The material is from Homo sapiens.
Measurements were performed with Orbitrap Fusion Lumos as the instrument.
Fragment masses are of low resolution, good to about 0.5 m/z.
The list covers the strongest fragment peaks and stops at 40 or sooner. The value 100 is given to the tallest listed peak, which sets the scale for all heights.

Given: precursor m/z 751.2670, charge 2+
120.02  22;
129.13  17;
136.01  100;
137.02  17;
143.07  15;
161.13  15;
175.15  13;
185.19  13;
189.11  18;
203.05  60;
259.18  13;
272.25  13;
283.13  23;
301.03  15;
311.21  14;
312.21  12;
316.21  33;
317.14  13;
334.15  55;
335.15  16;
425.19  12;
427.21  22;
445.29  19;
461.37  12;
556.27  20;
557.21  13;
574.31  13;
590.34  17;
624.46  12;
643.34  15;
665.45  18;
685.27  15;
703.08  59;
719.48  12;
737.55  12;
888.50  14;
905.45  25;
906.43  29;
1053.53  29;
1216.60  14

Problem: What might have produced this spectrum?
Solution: STYFSDEEELS[+79.9663]D [confident, 99%]

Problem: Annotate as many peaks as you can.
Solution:
301.03,y2 +S[+79.9663]D
189.11,b2 +ST
203.05,y2-H3PO4
316.21,y3-H3PO4
445.29,y4-H3PO4
574.31,y5-H3PO4
905.45,y8-H3PO4
334.15,b3-H2O
161.13,a2
120.02,F immonium
136.01,Y immonium